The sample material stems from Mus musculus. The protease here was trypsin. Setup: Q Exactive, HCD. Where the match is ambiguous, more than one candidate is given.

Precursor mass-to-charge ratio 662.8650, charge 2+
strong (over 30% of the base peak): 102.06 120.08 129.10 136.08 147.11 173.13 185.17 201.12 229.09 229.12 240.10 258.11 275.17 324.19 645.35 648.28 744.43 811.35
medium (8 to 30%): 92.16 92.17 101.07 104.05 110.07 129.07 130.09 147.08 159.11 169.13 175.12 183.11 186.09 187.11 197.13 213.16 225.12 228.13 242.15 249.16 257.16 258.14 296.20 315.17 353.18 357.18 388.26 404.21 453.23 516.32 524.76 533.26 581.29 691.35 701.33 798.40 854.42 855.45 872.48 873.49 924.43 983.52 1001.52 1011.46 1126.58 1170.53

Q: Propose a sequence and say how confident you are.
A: (pyro)-QLVEQVEQIQK
Assignment confidence: 99%

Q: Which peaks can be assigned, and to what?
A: y_1 (147.11) | y_5 (645.35) | y_2 (275.17) | y_1-H2O (129.10) | y_6 (744.43) | immonium E (102.06) | b_3 (324.19) | a_2 (197.13) | internal VEQ (357.18) | y_2-NH3 (258.14) | b_4 (453.23) | immonium Q (101.07) | y_7 (872.48) | y_1-NH3 (130.09) | y_7-NH3 (855.45) | a_3 (296.20) | y_3 (388.26) | y_4 (516.32) | y_2-H2O (257.16) | b_5 (581.29) | y_8 (1001.52) | b_2 (225.12) | y_8-H2O (983.52)

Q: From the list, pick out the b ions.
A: b2, b3, b4 and b5.